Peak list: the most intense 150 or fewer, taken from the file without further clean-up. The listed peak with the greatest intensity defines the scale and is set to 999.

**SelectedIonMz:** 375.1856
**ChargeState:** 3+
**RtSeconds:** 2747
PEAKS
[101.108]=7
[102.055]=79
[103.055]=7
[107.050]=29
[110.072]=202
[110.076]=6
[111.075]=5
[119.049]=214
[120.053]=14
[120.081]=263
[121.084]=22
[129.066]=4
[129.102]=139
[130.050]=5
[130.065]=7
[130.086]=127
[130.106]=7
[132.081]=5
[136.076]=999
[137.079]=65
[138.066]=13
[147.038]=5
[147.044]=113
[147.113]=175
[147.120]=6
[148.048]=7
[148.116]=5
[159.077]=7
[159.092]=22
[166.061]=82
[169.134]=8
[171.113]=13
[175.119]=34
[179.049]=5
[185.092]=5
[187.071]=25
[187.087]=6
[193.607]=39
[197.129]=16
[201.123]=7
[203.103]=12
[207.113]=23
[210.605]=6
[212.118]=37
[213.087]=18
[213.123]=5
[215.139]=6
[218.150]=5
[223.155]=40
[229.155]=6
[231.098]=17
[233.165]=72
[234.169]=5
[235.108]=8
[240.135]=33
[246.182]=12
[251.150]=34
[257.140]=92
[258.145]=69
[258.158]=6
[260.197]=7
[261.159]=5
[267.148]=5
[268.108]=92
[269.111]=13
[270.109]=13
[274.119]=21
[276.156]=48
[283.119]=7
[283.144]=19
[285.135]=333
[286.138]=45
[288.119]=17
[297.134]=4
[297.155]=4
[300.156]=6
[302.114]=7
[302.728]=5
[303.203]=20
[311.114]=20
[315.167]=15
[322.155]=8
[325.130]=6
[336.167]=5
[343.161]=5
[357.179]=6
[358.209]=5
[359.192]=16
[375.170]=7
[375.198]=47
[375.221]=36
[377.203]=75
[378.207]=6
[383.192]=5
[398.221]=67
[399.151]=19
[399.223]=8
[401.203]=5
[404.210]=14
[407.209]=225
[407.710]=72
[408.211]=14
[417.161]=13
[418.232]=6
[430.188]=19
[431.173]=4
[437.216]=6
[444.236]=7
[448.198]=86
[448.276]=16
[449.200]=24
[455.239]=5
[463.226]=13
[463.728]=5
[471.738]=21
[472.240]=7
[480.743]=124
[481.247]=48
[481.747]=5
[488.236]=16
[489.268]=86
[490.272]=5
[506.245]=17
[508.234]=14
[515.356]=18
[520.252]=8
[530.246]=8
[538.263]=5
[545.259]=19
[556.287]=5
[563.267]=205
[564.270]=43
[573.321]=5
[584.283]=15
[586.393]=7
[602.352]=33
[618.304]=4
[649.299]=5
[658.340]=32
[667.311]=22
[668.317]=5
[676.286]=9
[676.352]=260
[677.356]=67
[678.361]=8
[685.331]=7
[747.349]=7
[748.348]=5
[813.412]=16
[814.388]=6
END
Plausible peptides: {"YFHIGETEK": "near certain"}
Elemental formula: C52H74N12O16
Theoretical neutral mass: 1122.5346 Da
Mass error: +0.4 ppm
Neutral mass: 1122.535 Da
Order not shown by the fragments: none
Fragment assignments: y1+ 147.113, y2+ 276.156, y3+ 377.203, y4+ 506.245, y5+ 563.267, y6+ 676.352, y7+ 813.412, y7++ 407.209, y8++ 480.743, b3+ 448.198, b5+ 618.304, b6+ 747.349, y1-H2O+ 129.102, y1-NH3+ 130.086, y2-H2O+ 258.145, y3-H2O+ 359.192, y4-H2O+ 488.236, y5-H2O+ 545.259, y6-H2O+ 658.340, y8-H2O++ 471.738, b3-H2O+ 430.188, a2+ 283.144, int. GE-CO 159.077, int. IG 171.113, int. GE 187.071, int. ET-CO 203.103, int. ET-H2O 213.087, int. HI-CO 223.155, int. ET 231.098, int. HI 251.150, int. FH-CO 257.140, int. GET-H2O 270.109, int. FH 285.135, int. GET 288.119, int. IGE 300.156, int. FHI 398.221, int. IGET 401.203, int. GETE 417.161, int. HIGE 437.216, int. FHIG 455.239, Imm-K 101.108, Imm-E 102.055, Imm-H 110.072, Imm-F 120.081, Imm-Y 136.076, Imm-H isotope 111.075, Imm-F isotope 121.084, Imm-Y isotope 137.079, y1+ isotope 148.116, int. FH isotope 286.138, y3+ isotope 378.207, int. FHI isotope 399.223, y7++ isotope 407.710, y7++ 2nd isotope 408.211, b3+ isotope 449.200, y8-H2O++ isotope 472.240, y8++ isotope 481.247, y8++ 2nd isotope 481.747, y5+ isotope 564.270, y6+ isotope 677.356, y6+ 2nd isotope 678.361, b6+ isotope 748.348

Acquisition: Organism: Homo sapiens. Conditions of this sample: material: saliva; clinical group: healthy; fraction: 4. Fragmentation method: HCD.